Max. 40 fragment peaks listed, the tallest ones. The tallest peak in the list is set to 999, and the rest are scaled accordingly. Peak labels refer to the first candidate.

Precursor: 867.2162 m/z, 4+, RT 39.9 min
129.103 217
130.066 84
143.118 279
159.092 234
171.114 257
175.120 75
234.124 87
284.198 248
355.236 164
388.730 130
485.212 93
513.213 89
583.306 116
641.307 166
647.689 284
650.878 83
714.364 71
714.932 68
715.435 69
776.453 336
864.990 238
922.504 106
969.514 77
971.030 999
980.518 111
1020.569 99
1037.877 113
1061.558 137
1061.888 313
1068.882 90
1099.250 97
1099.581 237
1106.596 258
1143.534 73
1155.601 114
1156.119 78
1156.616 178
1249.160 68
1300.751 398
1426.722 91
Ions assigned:
a2 143.118
Imm-W 159.092
b2 171.114
y1 175.120
b3 284.198
b4 355.236
y6++ 388.730
int. PDGGW 513.213
int. PDGGWK 641.307
y17+++ 647.689
y11++ 650.878
y12++ 714.932
y12++ isotope 715.435
y6 776.453
y15++ 864.990
y16++ 922.504
b9 969.514
y17++ 971.030
y18++ 1020.569
y27+++ 1037.877
y28+++ 1061.558
y28+++ isotope 1061.888
y29+++ 1099.250
y29+++ isotope 1099.581
y20++ 1106.596
b10 1155.601
y21++ 1156.119
y21++ isotope 1156.616
y22++ 1249.160
y11 1300.751
b13 1426.722
Leading candidate: AVIAWNGEKWVGDVPDGGWKPGEKLPFIMIR
Posterior probability: 90%
Formula: C163H245N41O41S; Precursor mass error: +8.3 ppm; Share of listed intensity explained: 87%; From protein: Formate dehydrogenase, alpha subunit, selenocysteine-containing (fdnG-2, Q728X0); Residues whose order the peaks leave open: A1-V2, W5-K9, G12-D13, G17-W19, P21-L25, P26-I30

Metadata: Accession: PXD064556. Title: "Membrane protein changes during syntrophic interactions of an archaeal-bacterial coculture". Species in the dataset: Nitratidesulfovibrio vulgaris str. Hildenborough and Methanococcus maripaludis S2. Sample details: material: whole cells; medium: CCMA medium, anaerobic, 37 °C; time: stationary phase. Cleavage enzyme: trypsin. Instrument: Orbitrap Exploris 480; fragmentation: HCD.